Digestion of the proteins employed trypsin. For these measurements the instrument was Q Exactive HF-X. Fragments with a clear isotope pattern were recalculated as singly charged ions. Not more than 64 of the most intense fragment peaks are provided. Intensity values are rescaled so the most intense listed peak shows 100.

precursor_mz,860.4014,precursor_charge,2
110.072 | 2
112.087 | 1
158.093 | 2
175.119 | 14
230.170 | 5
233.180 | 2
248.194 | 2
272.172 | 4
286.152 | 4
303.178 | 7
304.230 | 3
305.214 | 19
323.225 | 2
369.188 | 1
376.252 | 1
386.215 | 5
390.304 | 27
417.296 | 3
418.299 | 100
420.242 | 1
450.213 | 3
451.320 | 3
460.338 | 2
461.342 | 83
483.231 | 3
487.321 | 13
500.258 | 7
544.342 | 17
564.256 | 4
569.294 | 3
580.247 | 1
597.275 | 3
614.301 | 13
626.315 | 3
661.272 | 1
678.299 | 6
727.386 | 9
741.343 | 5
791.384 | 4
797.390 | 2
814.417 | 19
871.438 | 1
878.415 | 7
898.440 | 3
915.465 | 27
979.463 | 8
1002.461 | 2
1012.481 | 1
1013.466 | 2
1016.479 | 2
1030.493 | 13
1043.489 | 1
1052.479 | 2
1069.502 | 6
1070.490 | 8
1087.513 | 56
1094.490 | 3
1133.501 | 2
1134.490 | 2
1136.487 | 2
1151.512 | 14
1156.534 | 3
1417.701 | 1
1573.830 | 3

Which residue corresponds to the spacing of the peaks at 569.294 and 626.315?
The gap amounts to 57.021; the matching residue is glycine (G) at residue mass 57.021.

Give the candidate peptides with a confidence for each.
[TMTpro]-LC[Trioxidation]GDTSLNNM[Oxidation]QR
Confidence: 90%

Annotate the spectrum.
418.299 b1; 1087.513 y10-CH4SO; 915.465 y8-CH4SO; 390.304 a1; 305.214 cleaved tag; 814.417 y7-CH4SO; 175.119 y1; 1151.512 y10; 614.301 y5-CH4SO; 1030.493 y9-CH4SO; 727.386 y6-CH4SO; 979.463 y8; 500.258 y4-CH4SO; 303.178 y2; 878.415 y7; 678.299 y5; 386.215 y3-CH4SO; 741.343 b4; 564.256 y4; 286.152 y2-NH3; 791.384 y6; 1094.490 y9; 569.294 b2; 450.213 y3; 626.315 b3; 1133.501 y10-H2O; 1134.490 y10-NH3; 158.093 y1-NH3; 112.087 imm(R-NH3); 661.272 y5-NH3

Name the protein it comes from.
Importin-5 (IPO5, O00410), residues 265 to 276.

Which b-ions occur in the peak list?
b1, b2, b3 and b4.

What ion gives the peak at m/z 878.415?
m/z 878.415: y7, the last 7 residues (SLNNMQR), charge 1+.

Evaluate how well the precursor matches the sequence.
The error is -0.3 ppm relative to the theoretical m/z of 860.4017.